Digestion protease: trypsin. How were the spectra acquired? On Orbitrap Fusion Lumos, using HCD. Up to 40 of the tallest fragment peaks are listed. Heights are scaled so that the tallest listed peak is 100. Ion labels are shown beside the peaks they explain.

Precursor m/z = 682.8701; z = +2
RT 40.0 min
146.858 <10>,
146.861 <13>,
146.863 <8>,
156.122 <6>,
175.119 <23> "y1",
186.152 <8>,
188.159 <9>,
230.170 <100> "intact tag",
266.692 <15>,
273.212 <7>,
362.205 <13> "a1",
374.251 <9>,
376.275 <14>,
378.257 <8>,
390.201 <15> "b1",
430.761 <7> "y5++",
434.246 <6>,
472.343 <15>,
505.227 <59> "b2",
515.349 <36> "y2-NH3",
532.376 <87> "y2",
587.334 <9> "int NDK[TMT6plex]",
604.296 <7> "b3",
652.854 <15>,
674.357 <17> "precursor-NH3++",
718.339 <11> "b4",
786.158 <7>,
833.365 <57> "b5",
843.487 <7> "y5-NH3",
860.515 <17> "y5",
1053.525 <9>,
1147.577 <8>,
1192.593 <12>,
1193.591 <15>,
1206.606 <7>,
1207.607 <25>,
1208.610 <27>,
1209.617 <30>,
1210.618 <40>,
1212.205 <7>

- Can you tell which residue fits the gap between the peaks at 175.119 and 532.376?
  The peaks are 357.257 apart, matching lysine (K) with a TMT 6/10/11-plex tag with residue mass 357.258.

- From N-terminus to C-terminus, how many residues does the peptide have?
  Its length is 7 residues.

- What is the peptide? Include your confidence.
  [TMT6plex]-C[Carbamidomethyl]DVNDK[TMT6plex]R
How sure: near certain